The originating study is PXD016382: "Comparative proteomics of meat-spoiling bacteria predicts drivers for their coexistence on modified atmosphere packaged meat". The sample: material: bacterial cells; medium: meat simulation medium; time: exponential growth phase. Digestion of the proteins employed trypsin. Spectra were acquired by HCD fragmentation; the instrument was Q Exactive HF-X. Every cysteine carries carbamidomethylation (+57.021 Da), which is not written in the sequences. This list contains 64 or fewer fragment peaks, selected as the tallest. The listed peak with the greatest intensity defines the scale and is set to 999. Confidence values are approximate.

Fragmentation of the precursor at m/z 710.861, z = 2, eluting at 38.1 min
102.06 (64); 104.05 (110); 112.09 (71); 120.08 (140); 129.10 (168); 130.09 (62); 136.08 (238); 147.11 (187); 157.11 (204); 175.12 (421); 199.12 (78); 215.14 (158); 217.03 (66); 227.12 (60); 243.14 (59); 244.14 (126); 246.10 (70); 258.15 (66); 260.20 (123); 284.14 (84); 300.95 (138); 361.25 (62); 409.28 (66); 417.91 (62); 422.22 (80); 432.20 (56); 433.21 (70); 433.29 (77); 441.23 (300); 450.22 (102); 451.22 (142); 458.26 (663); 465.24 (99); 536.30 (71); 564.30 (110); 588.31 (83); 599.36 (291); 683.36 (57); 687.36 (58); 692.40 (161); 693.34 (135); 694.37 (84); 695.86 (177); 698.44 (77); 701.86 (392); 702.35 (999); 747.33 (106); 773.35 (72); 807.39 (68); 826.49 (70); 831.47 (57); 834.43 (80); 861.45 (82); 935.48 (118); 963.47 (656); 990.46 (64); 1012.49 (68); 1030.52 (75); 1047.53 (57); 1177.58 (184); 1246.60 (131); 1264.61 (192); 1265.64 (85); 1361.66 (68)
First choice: RSPSSVGYEPWR
Match confidence: high, 90%
Other possibilities: none
Elemental formula: C63H93N19O19 | Calculated monoisotopic mass: 1419.6895 Da | Share of listed intensity explained: 52% | Protein: NAD(P)H-dependent oxidoreductase (RAK27_10800, A0AAW9K641) | Location: 43-54 | Species: Carnobacterium maltaromaticum | Precursor neutral mass: 1419.707 Da
Explained peaks:
175.12  y1
458.26  y3
807.39  y6
1177.58  y10
1264.61  y11
244.14  b2
963.47  b9
1246.60  b11
157.11  y1-H2O
441.23  y3-NH3
227.12  b2-NH3
701.86  precursor-H2O++
702.35  precursor-NH3++
284.14  PW internal
102.06  Imm-E
112.09  Imm-R-NH3
136.08  Imm-Y